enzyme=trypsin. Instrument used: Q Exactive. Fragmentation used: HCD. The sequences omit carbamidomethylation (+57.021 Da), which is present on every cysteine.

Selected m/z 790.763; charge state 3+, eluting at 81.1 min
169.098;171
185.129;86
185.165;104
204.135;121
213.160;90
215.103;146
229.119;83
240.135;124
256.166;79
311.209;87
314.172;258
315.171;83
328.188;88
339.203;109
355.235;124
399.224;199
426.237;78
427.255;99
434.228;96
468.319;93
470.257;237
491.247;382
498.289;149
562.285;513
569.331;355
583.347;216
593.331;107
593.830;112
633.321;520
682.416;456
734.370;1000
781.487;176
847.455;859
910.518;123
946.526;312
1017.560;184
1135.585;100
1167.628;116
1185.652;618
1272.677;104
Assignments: {"y(8)": 734.370, "y(9)": 847.455, "b(12)": 1185.652, "y(7)": 633.321, "y(6)": 562.285, "b(7)": 682.416, "y(5)": 491.247, "b(6)": 569.331, "y(10)": 946.526, "b(3)": 314.172, "int. DVLA": 399.224, "y(11)": 1017.560, "b(8)": 781.487, "int. PA": 169.098, "b(5)": 498.289, "b(2)": 215.103, "int. PAA": 240.135, "int. VLAA": 355.235, "b(9)": 910.518, "y(2)": 204.135, "b(12)-H2O": 1167.628, "y(13)++ 13C": 593.830, "int. PAAV": 339.203, "y(13)++": 593.331, "y(14)": 1272.677, "int. VL-CO": 185.165, "b(4)": 427.255, "y(4)": 434.228, "int. VL": 213.160, "int. DVL": 328.188, "int. LA": 185.129, "int. VE": 229.119, "y(3)-H2O": 315.171, "int. LAA": 256.166}
Hits:
* VDVLAALVESTSPAAVITAAGTEGK (very strong, 99%)
Explained intensity: 91%; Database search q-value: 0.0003; Precursor neutral mass: 2369.267 Da; Order not fixed by the main ion series: V1-D2, S10-T11, P13-A14, T22-E23, G24-K25